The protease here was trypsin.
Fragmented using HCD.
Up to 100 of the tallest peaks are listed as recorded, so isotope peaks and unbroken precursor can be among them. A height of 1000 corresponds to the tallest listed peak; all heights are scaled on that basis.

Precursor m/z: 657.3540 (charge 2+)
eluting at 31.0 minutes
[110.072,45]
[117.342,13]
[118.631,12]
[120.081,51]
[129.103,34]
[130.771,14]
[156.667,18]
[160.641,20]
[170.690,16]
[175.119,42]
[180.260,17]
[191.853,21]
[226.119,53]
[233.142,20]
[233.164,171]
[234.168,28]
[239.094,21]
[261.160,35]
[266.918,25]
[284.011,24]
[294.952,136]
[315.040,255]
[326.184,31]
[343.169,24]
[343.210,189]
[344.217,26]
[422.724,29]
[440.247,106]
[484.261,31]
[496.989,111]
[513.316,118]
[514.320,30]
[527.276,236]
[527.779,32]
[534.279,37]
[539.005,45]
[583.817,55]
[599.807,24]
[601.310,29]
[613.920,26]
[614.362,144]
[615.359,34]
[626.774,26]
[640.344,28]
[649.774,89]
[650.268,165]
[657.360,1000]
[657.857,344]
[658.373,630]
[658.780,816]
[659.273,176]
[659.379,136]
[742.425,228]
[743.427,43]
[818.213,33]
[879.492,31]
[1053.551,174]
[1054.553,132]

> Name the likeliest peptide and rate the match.
FISSHQTGIPAR
Estimated confidence: confident

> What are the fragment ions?
immonium H 110.072
immonium F 120.081
y1 175.119
a2 233.164
a2 isotope 234.168
b2 261.160
y3-NH3 326.184
y3 343.210
y3 isotope 344.217
y8(2+) 440.247
y5 513.316
y5 isotope 514.320
y10(2+) 527.276
y10(2+) isotope 527.779
y11(2+) 583.817
y6 614.362
y7 742.425
y7 isotope 743.427
y8 879.492
y10 1053.551
y10 isotope 1054.553

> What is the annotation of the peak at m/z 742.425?
At m/z 742.425: y7, corresponding to the last 7 residues (QTGIPAR), charge 1+.

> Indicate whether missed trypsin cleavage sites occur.
Zero missed sites.

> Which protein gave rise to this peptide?
Ciliary neurotrophic factor (CNTF, P26441), residues 178 to 189.

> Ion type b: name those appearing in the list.
b2.